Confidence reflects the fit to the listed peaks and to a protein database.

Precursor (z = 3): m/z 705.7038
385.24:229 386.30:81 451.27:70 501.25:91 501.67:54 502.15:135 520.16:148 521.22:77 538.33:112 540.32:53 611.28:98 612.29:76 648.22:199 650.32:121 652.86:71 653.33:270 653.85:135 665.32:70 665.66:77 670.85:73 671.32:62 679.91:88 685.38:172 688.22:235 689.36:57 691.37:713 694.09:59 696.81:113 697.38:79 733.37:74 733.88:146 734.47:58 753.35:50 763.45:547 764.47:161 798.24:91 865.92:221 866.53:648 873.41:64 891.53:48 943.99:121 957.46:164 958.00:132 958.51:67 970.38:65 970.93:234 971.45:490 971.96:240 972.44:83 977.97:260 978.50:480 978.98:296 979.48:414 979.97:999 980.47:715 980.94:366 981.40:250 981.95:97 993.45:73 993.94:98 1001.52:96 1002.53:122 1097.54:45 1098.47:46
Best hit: [+304.2071]-SEETSGTTPGPRPEPIR (prob. 90%)
Mass error: -1.5 ppm; Bonds covered: 6 of 16; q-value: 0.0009; Measured neutral mass: 2114.090 Da
Matched peaks: 385.24 is y3, 386.30 is y3 13C, 540.32 is b8-H2O++, 611.28 is y5, 650.32 is b3, 733.88 is y14++, 798.24 is y15++, 865.92 is b14++, 971.45 is b16++, 978.50 is b7-H2O, 1097.54 is b8

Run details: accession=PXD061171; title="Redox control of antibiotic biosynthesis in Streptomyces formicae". The sample analysed here came from Streptomyces formicae. Digestion: trypsin. Fragmentation by CID; spectra measured on Orbitrap Eclipse. MS2 resolution: low (0.5 m/z tolerance).